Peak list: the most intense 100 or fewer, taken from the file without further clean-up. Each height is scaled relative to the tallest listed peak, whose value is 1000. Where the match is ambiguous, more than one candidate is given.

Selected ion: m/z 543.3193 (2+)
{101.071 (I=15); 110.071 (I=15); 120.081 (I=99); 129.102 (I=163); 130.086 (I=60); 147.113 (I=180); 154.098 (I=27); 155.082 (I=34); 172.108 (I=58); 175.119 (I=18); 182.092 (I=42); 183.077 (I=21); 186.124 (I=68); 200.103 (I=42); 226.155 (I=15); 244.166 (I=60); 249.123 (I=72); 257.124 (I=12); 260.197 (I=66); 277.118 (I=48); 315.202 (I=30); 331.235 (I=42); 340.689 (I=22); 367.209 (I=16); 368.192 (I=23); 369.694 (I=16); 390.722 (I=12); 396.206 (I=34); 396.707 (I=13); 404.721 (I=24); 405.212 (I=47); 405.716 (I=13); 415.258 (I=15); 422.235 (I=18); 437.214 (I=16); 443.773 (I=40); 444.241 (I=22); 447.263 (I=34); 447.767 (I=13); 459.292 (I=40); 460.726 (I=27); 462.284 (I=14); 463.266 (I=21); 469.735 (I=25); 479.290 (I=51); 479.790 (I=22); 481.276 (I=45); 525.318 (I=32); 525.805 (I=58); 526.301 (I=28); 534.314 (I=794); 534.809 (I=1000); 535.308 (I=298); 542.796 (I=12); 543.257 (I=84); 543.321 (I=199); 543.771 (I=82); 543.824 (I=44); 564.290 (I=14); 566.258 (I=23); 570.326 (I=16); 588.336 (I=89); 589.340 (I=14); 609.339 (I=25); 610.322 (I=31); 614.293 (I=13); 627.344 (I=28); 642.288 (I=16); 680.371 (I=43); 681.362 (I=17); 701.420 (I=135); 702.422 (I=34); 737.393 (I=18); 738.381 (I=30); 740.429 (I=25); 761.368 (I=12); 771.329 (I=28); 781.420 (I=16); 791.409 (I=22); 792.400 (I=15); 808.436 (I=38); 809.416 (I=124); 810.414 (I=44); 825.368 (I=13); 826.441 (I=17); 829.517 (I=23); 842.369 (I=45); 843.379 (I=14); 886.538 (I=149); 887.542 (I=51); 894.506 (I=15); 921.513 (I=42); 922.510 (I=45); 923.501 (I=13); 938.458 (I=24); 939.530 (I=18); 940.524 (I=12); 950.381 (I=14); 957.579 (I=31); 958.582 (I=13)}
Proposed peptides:
#1 QAGKLEQALK, very strong
Modifications: none
Chemical formula: C47H84N14O15
Cleavages seen: 9 of 9
Measured neutral mass: 1084.624 Da
Residues whose order the peaks leave open: none
Assigned peaks:
147.113: y1 +K
260.197: y2 +L
331.235: y3 +A
459.292: y4 +Q
588.336: y5 +E
701.420: y6 +L
829.517: y7 +K
415.258: y7 2+
886.538: y8 +G
443.773: y8 2+
957.579: y9 +A
479.290: y9 2+
200.103: b2 +QA
257.124: b3 +G
627.344: b6 +KLE
826.441: b8 +QA
939.530: b9 +L
129.102: y1-H2O
130.086: y1-NH3
570.326: y5-H2O
182.092: b2-H2O
183.077: b2-NH3
367.209: b4-H2O
368.192: b4-NH3
481.276: b5-NH3
609.339: b6-H2O
610.322: b6-NH3
737.393: b7-H2O
738.381: b7-NH3
369.694: b7-NH3 2+
808.436: b8-H2O
809.416: b8-NH3
404.721: b8-H2O 2+
405.212: b8-NH3 2+
921.513: b9-H2O
101.071: a1
172.108: a2
534.314: parent-H2O 2+
534.809: parent-NH3 2+
543.321: parent 2+
186.124: internal-GK
405.716: b8-NH3 2+ isotope
479.790: y9 2+ isotope
535.308: parent-NH3 2+ isotope
543.824: parent 2+ isotope
589.340: y5 isotope
702.422: y6 isotope
810.414: b8-NH3 isotope
887.542: y8 isotope
922.510: b9-H2O isotope
958.582: y9 isotope

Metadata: The method of fragmentation was HCD. Sample: chemically synthesised peptides.